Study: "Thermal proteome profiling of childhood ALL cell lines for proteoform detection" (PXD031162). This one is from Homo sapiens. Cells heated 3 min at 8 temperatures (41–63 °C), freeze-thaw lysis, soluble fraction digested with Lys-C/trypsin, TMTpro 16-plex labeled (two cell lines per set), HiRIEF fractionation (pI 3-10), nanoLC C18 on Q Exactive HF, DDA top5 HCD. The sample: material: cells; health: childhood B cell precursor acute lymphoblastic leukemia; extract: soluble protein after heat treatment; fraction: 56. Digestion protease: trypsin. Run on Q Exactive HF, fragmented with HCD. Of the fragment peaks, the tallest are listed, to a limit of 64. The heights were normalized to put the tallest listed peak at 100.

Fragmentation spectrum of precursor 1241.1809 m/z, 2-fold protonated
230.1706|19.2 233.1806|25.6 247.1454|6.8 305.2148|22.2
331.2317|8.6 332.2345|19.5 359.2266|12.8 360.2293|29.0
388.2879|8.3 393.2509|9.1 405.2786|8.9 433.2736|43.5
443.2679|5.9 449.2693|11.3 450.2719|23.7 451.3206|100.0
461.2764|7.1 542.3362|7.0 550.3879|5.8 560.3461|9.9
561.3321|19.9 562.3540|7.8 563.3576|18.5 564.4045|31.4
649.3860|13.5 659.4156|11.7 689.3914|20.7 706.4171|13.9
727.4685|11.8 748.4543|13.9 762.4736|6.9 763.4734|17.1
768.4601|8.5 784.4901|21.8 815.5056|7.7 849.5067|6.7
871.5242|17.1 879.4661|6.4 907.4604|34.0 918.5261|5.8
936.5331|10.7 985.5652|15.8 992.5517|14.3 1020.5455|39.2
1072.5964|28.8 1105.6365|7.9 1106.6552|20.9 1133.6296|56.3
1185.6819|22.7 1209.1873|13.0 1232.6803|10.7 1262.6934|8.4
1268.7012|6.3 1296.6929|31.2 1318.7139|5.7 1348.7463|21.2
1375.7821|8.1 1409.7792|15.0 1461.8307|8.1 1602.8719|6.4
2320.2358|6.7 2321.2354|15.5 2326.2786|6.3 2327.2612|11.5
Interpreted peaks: y1 +K(tmtpro) = 451.3206, y2 +L = 564.4045, y3 +Y = 727.4685, y4 +G = 784.4901, y5 +S = 871.5242, y6 +N = 985.5652, y7 +S = 1072.5964, y8 +L = 1185.6819, y9 +Y = 1348.7463, y10 +L = 1461.8307, b1 +(tmtpro)-Q = 433.2736, b2 +Q = 561.3321, b3 +Q = 689.3914, b4 +W(diox) = 907.4604, b5 +L = 1020.5455, b6 +L = 1133.6296, b7 +Y = 1296.6929, b8 +L = 1409.7792, a1 = 405.2786, a4 = 879.4661, a5 = 992.5517, a6 = 1105.6365, a7 = 1268.7012, prec-NH3^2+ = 1232.6803, whole tag = 305.2148
Peptide matches: {"(tmtpro)-QQQW(diox)LLYLSNSGYLK(tmtpro)": "90%"}
Mods: a TMTpro tag on the N-terminus, dioxidation on W4 and a TMTpro tag on K15; Formula: C102[13C]14H179N23[15N]4O32; Calculated mass: 2480.3561 Da; Mass error: -3.5 ppm; Intensity explained: 58%; Backbone bonds with an ion: 14 of 14; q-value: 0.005; From protein: Nuclear pore complex protein Nup205 (NUP205, Q92621); Position in protein: 1509-1523; Taxon: Homo sapiens; Neutral mass: 2480.347 Da; Stretches of unproven order: none